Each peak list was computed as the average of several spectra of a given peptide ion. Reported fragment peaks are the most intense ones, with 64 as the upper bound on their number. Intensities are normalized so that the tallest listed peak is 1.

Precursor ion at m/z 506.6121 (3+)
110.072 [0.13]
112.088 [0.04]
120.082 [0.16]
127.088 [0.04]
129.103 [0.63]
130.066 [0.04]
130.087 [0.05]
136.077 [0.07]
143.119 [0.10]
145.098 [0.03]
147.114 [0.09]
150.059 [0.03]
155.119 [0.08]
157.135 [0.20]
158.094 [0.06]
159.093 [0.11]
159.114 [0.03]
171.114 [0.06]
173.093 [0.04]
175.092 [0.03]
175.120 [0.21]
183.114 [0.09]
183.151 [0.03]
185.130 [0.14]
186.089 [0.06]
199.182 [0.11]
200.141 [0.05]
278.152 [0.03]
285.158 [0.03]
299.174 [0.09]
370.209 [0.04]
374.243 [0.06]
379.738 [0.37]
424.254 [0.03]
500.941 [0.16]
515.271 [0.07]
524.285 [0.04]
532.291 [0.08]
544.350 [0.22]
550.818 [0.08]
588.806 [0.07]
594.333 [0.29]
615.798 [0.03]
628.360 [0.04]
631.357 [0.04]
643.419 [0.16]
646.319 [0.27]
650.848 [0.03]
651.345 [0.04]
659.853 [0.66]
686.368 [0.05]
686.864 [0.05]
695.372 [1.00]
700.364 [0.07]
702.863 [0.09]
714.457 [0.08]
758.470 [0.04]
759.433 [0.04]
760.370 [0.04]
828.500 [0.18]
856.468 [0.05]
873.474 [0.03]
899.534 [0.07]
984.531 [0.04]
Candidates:
1. KAMSVQDLLNSRR (prob. 0.99)
Modified residues: none
Molecular formula: C62H112N22O20S
Matched intensity: 46%
Bonds covered: 6 of 12
Residues whose order the peaks leave open: V5-D7, L8-R12
Identified fragments:
  695.372 y12^2
  659.853 y11^2
  379.738 y6^2
  594.333 y10^2
  175.120 y1
  500.941 precursor-NH3^3
  183.114 b2-NH3
  550.818 y9^2
  515.271 y4-NH3
  158.094 y1-NH3
  200.141 b2
  686.864 y12-NH3^2
  856.468 y7-NH3
  686.368 y12-H2O^2
  628.360 y5-NH3
  760.370 b7
  984.531 y8-NH3
  758.470 y6
  112.088 R-NH3 immonium
  651.345 y11-NH3^2
  650.848 y11-H2O^2

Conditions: Source organism: Escherichia coli. Fragmented using HCD.